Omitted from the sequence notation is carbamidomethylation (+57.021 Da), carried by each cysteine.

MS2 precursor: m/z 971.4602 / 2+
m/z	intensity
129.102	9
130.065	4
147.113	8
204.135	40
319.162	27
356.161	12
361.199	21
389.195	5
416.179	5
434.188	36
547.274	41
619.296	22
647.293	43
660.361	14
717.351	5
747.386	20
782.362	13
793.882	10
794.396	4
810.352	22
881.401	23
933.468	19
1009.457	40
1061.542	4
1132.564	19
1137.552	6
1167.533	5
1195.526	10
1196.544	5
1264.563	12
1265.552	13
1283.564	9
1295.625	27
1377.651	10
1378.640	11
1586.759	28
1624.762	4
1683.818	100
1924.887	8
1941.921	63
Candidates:
#1 [Gln->pyro-Glu]-QFPPGHYAQWSILDDGK (99%)
Modifications: cyclisation to pyroglutamate on the N-terminus; Chemical formula: C91H124N22O26; Precursor mass error: +0.1 ppm; Intensity explained: 92%; Bonds covered: 13 of 16; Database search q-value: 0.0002; Observed mass: 1940.906 Da
Explained peaks: y15+ (1683.818), precursor+ (1941.921), b6+ (647.293), y5+ (547.274), b9+ (1009.457), y2+ (204.135), y4+ (434.188), y14+ (1586.759), y3+ (319.162), y11+ (1295.625), b8+ (881.401), b7+ (810.352), a6+ (619.296), y7+ (747.386), y8+ (933.468), y10+ (1132.564), y6+ (660.361), b11-NH3+ (1265.552), a7+ (782.362), b3+ (356.161), b11-H2O+ (1264.563), b12-NH3+ (1378.640), b12-H2O+ (1377.651), b10+ (1195.526), y14++ (793.882), y1-H2O+ (129.102), y1+ (147.113), internal-PPGH (389.195), a10+ (1167.533), y4-H2O+ (416.179), y9+ (1061.542)

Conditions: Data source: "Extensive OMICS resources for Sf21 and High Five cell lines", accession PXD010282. The study's record names Spodoptera frugiperda and Trichoplusia ni. Sample details: strain: High Five; material: cells; extract: tryptic peptides, high pH reversed-phase prefractionated; method: MaxQuant Andromeda peak list, HCD FTMS. Proteins were cut into peptides with trypsin. These are deconvoluted peaks, so an ion of higher charge, the precursor included, can appear at its 1+ m/z.